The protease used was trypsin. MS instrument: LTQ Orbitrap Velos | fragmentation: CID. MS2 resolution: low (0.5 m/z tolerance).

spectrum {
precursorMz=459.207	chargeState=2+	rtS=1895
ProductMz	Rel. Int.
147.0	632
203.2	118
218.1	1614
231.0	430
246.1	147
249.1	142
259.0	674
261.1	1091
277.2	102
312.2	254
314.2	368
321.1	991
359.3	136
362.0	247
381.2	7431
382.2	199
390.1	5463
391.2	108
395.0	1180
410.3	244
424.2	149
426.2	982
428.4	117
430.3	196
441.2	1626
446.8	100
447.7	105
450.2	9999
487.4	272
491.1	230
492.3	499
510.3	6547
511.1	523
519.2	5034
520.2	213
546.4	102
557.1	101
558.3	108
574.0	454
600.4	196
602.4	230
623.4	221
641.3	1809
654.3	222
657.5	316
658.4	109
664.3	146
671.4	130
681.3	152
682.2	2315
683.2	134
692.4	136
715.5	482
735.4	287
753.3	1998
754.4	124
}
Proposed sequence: EFMEYAK
Estimated confidence: 0.99
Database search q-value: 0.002
Labelled peaks: 147.0 y1, 218.1 y2, 259.0 b2-H2O, 321.1 y5(2+), 381.2 y3, 382.2 y3+i, 390.1 b3-H2O, 391.2 b3-H2O+i, 395.0 y6(2+), 450.2 parent-H2O(2+), 492.3 y4-H2O, 510.3 y4, 511.1 y4+i, 519.2 b4-H2O, 520.2 b4-H2O+i, 623.4 y5-H2O, 641.3 y5, 682.2 b5-H2O, 683.2 b5-H2O+i, 753.3 b6-H2O, 754.4 b6-H2O+i